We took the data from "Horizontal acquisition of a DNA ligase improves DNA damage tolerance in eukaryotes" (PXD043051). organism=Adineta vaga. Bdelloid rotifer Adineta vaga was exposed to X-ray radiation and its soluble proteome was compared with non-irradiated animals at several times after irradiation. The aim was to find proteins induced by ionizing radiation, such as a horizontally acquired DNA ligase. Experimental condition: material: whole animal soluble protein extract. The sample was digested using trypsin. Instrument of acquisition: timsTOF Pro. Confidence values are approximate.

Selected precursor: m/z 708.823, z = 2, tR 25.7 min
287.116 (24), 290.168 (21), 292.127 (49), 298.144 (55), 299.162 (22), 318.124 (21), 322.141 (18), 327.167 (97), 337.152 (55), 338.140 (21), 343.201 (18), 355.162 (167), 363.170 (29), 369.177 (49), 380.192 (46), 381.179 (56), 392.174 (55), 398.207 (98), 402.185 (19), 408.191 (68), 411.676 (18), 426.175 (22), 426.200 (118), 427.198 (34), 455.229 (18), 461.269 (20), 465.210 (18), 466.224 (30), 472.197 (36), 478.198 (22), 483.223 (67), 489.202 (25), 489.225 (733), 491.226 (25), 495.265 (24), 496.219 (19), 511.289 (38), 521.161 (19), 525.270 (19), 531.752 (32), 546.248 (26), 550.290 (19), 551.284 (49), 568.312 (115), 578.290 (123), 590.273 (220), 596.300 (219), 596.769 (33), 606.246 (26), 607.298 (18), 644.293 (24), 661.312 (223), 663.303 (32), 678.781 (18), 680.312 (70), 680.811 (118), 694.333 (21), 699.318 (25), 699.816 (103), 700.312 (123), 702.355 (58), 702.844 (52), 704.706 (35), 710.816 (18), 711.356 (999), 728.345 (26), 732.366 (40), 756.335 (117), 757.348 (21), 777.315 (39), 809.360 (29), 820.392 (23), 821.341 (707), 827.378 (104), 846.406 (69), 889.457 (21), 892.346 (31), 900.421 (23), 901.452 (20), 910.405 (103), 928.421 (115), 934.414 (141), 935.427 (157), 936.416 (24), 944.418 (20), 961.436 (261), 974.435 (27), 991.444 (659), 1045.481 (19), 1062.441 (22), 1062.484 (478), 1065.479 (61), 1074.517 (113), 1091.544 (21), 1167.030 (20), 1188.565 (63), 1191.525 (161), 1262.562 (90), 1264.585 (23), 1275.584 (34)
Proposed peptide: GPAEAGLC[Carbamidomethyl]TAPGC[Carbamidomethyl]R [tentative] or GPAEAGLC[Carbamidomethyl]ATPGC[Carbamidomethyl]R [tentative]
Observed mass: 1415.631 Da
Annotated peaks, assuming the first: 392.174: y3+; 489.225: y4+; 661.312: y6+; 821.341: y7+; 934.414: y8+; 991.444: y9+; 1062.484: y10+; 531.752: y10++; 1191.525: y11+; 1262.562: y12+; 680.312: y13++; 355.162: b4+; 426.200: b5+; 483.223: b6+; 596.300: b7+; 756.335: b8+; 928.421: b10+; 318.124: y2-NH3+; 472.197: y4-NH3+; 337.152: b4-H2O+; 408.191: b5-H2O+; 465.210: b6-H2O+; 578.290: b7-H2O+; 910.405: b10-H2O+; 327.167: a4+; 398.207: a5+; 455.229: a6+; 568.312: a7+; 728.345: a8+; 900.421: a10+; 699.816: parent-H2O++; 700.312: parent-NH3++; 369.177: int. PAEA